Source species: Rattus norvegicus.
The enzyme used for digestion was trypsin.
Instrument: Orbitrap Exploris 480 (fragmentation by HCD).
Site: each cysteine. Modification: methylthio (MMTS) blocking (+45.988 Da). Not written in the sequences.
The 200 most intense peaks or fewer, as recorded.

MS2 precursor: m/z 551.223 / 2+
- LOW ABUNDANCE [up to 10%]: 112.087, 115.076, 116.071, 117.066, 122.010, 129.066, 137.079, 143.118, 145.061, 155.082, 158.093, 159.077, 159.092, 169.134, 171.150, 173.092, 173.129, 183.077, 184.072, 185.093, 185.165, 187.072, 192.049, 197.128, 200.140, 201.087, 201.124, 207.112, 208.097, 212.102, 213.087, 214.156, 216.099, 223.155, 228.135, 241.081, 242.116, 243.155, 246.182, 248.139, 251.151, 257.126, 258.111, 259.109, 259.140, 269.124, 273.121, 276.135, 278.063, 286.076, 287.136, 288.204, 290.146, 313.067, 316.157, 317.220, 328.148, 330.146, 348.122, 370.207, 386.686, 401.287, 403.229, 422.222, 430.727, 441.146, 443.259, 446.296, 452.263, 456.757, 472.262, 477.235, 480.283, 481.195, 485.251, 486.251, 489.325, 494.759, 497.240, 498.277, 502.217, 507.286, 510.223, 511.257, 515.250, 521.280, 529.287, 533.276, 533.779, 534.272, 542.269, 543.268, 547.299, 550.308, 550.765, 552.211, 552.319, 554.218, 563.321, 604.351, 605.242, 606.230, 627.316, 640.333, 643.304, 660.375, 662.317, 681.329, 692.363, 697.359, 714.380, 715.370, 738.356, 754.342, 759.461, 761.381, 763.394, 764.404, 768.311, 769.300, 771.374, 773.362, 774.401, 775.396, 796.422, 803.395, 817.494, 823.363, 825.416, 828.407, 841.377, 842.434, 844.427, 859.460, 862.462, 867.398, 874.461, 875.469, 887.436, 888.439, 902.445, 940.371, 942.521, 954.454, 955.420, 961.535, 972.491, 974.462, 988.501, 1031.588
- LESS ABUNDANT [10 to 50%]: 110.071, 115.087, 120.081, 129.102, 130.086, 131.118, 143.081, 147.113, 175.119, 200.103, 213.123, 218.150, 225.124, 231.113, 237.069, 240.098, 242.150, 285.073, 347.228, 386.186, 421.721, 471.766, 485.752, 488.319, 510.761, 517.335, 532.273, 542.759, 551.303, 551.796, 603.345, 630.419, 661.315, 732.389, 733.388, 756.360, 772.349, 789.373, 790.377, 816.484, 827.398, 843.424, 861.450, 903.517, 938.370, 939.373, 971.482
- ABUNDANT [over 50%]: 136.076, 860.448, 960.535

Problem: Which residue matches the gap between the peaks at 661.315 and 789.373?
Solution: Observed 128.058, residue mass 128.059, matched to glutamine (Q).

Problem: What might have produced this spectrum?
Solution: YCQEELDR (high)

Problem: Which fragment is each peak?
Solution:
immonium Y: 136.076
y7: 938.370
y6: 789.373
y1: 175.119
a2: 285.073
y5: 661.315
y6-NH3: 772.349
y4: 532.273
y6-H2O^2: 386.186
y7 M+1: 939.373
y6 M+1: 790.377
y3: 403.229
y5 M+1: 662.317
y2: 290.146
immonium Y M+1: 137.079
b2: 313.067
y6-H2O^2 M+1: 386.686
y4 M+1: 533.276
y1-NH3: 158.093
y4-NH3: 515.250
a2 M+1: 286.076
y7 M+2: 940.371
y5-H2O: 643.304
y2-NH3: 273.121
immonium R-NH3: 112.087
Further peaks fit a co-eluting peptide: AAGSGELAVTVK, 2+, precursor 551.81. Ions: b2 143.081, y1 147.113, b3 200.103, y2 246.182, b4 287.136, y3 347.228, y4 446.296, y5 517.335, y6 630.419, y7 759.461, y8 816.484, y9 903.517, y10 960.535